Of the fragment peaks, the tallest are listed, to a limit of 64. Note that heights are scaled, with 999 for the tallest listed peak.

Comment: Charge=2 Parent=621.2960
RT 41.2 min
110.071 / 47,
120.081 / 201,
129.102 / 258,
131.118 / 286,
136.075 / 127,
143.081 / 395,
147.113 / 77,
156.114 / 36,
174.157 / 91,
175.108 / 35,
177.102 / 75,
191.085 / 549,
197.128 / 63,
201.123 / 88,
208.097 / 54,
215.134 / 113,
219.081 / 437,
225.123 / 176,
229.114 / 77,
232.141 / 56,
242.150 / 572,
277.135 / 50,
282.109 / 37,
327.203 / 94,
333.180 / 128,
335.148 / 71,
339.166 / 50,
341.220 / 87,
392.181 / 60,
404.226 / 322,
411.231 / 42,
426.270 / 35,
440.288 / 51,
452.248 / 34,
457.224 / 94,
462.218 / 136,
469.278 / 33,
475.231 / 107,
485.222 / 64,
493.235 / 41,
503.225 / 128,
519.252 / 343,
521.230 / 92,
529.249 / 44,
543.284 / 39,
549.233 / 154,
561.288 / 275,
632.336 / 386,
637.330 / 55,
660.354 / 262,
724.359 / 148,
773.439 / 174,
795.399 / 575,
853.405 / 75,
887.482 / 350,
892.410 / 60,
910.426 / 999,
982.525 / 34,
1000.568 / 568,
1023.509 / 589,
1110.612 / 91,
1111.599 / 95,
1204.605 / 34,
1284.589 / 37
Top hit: SMIDYLDATGR
P(correct): 99%
Modifications: none | Formula: C52H84N14O19S | Intensity explained: 41% | Backbone bonds with an ion: 7 of 10 | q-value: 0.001 | Observed mass: 1240.577 Da
Peak identities:
232.141	y2
404.226	y4
519.252	y5
632.336	y6
795.399	y7
910.426	y8
1023.509	y9
219.081	b2
892.410	y8-H2O
191.085	a2
392.181	int. IDY
136.075	imm. Y
Probable second peptide in the scan: LQINLVVEDAK (2+, m/z 621.36): y1 147.113, b2 242.150, y3 333.180, y4 462.218, b4 469.278, y5 561.288, y6 660.354, y7 773.439, y8 887.482, y9 1000.568

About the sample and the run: The peptides come from proteins digested with trypsin.